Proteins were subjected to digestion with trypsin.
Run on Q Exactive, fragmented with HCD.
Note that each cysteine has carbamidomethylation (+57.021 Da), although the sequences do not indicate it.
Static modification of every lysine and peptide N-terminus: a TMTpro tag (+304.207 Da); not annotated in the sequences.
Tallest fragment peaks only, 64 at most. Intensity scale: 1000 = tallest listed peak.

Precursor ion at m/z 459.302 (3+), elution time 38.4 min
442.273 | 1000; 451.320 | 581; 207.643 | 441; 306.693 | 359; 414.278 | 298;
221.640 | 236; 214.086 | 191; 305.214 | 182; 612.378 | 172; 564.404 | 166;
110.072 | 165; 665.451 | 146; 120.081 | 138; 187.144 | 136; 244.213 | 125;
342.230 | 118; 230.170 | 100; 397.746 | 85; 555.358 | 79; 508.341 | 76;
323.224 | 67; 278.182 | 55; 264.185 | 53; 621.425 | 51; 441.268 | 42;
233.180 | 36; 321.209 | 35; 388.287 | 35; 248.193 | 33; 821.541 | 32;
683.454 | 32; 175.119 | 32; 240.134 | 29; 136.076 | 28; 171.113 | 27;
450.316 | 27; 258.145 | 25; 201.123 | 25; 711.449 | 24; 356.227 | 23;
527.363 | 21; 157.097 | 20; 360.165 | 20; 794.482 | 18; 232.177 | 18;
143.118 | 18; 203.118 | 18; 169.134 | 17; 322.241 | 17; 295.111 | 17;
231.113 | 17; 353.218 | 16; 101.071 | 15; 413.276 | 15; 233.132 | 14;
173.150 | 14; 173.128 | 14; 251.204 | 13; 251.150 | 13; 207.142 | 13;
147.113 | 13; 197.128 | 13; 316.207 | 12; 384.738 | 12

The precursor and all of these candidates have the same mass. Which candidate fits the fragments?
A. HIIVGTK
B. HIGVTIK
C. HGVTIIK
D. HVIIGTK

It is B, HIGVTIK. Number of matched b and y ions: 6 for A, 12 for B, 4 for C and 3 for D.

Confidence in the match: confident
What each peak is:
imm(H): 110.072
internal-IG-CO: 143.118
internal-GV: 157.097
internal-IG: 171.113
internal-VT-CO: 173.128
internal-VT: 201.123
b1^2: 221.640
internal-GVT-H2O: 240.134
internal-GVT: 258.145
b2^2: 278.182
intact tag: 305.214
b3^2: 306.693
b4^2: 356.227
b5-H2O^2: 397.746
a1: 414.278
b1: 442.273
y1: 451.320
a2: 527.363
b2: 555.358
y2: 564.404
b3: 612.378
y3: 665.451
a4: 683.454
b4: 711.449
b5-H2O: 794.482
y5: 821.541